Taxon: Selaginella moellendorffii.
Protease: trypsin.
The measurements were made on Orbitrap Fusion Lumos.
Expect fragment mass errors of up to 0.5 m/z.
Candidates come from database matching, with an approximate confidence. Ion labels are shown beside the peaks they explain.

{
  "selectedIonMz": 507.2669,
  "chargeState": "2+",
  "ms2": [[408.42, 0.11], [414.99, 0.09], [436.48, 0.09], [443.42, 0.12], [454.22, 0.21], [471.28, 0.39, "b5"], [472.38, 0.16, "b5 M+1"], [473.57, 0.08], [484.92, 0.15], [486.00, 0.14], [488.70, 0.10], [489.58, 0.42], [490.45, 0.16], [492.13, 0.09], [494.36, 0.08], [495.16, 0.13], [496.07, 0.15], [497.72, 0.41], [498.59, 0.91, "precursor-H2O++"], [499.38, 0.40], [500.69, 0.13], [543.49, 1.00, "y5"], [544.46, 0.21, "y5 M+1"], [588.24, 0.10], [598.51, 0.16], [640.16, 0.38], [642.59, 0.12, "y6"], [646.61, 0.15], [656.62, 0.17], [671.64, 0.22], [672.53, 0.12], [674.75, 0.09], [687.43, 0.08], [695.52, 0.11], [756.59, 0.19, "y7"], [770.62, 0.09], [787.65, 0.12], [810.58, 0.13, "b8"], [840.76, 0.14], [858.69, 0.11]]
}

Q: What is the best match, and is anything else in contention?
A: AGENVPELGK (0.99)